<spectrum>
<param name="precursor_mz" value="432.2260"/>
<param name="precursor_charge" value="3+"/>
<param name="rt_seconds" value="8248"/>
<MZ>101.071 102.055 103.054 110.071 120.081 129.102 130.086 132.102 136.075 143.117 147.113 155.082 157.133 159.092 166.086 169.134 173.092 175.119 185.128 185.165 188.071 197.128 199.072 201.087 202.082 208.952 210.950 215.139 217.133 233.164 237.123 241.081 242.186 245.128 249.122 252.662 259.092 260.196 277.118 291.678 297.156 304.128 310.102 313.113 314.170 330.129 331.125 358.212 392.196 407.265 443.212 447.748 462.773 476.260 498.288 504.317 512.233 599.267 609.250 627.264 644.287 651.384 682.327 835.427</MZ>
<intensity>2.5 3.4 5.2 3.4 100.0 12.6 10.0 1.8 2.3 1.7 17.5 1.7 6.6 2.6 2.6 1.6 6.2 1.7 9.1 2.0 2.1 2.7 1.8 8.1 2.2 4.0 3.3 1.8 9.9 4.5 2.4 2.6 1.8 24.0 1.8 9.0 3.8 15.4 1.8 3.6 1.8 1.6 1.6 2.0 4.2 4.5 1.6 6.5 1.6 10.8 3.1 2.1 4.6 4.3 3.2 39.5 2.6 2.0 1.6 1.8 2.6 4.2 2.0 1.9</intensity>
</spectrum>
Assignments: 147.113 is y1 +K, 260.196 is y2 +I, 407.265 is y3 +F, 504.317 is y4 +P, 252.662 is y4^2+, 651.384 is y5 +F, 185.128 is b2 +IA, 314.170 is b3 +E, 443.212 is b4 +E, 644.287 is b6 +SN, 129.102 is y1-18, 130.086 is y1-17, 242.186 is y2-18, 835.427 is y7-17, 512.233 is b5-18, 627.264 is b6-17, 157.133 is a2, 173.092 is internal AE-28, 201.087 is internal AE, 202.082 is internal SN, 217.133 is internal FP-28, 241.081 is internal EE-18, 245.128 is internal FP, 259.092 is internal EE, 313.113 is internal ESN-18, 330.129 is internal AEE, 331.125 is internal ESN, 358.212 is internal PFI, 392.196 is internal FPF, 102.055 is immonium E, 120.081 is immonium F
Best hit: IAEESNFPFIK 0.99
Modifications: none
Molecular formula: C61H91N13O18
Precursor error: -3.3 ppm
Cleavages seen: 8 of 10
Organism: Homo sapiens
Residues the ladder does not order: I1-A2, S5-N6

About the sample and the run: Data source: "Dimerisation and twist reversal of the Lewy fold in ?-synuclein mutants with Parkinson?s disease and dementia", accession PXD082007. Sample origin: Homo sapiens. The proteins underwent trypsin digestion. Tandem mass spectra were obtained by HCD.